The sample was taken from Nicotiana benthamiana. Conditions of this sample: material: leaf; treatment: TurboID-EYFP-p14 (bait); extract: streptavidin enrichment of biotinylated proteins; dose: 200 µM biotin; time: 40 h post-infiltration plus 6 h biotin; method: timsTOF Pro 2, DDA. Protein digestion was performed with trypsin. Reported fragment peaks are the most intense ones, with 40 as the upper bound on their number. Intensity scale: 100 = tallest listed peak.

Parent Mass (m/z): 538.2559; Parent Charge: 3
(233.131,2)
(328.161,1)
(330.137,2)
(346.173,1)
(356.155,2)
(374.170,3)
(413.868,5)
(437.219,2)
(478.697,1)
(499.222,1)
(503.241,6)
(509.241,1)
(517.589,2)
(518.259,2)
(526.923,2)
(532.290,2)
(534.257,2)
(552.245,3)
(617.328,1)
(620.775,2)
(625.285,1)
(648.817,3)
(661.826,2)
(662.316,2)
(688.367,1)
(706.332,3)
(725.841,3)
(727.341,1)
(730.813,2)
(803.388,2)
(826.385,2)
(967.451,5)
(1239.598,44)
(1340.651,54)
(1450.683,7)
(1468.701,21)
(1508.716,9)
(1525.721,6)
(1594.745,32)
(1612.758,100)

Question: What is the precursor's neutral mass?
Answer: The value is 1611.746 Da, the product of (m/z − 1.00728) and 3.

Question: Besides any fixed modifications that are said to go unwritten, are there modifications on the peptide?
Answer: No, none.

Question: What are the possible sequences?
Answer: SGQTPTTHDAVDVER (very strong, 99%)

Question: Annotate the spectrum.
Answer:
346.173  a4
356.155  b4-H2O
374.170  b4
437.219  internal PTTH
518.259  y4
552.245  internal PTTHD
617.328  y5
661.826  y12-H2O++
662.316  y12-NH3++
688.367  y6
725.841  y13-H2O++
803.388  y7
1239.598  y11
1340.651  y12
1450.683  y13-H2O
1468.701  y13
1508.716  y14-NH3
1525.721  y14
1612.758  parent